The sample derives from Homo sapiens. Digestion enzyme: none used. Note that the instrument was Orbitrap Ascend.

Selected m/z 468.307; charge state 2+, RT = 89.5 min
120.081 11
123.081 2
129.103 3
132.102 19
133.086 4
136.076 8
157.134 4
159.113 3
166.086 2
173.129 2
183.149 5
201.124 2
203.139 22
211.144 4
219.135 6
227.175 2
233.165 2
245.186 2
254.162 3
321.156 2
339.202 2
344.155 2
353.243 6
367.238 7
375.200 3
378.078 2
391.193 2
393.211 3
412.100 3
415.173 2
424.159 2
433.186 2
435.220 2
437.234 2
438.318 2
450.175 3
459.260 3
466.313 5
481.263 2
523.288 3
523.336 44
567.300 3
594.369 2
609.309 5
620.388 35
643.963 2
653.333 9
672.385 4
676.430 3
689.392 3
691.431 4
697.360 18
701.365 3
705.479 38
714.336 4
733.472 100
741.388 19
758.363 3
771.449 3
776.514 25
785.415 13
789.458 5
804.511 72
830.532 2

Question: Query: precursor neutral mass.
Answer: 934.599 Da, i.e. (m/z − 1.00728) × 2.

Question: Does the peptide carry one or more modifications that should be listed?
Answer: No reportable modification.

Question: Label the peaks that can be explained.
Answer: 132.102 -> y1 +L; 203.139 -> y2 +A; 254.162 -> b2 +RP; 466.313 -> b4 +LV; 523.336 -> b5 +G; 620.388 -> b6 +P; 733.472 -> b7 +L; 804.511 -> b8 +A; 438.318 -> a4; 705.479 -> a7; 776.514 -> a8; 183.149 -> internal PL-CO; 211.144 -> internal PL; 339.202 -> internal GPLA

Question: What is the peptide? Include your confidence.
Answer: RPLVGPLAL
Confidence in the match: 99%
Alternatives: none in contention

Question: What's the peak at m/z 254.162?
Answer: m/z: 254.162 | Ion: b2 | Description: the first 2 residues (RP), charge 1+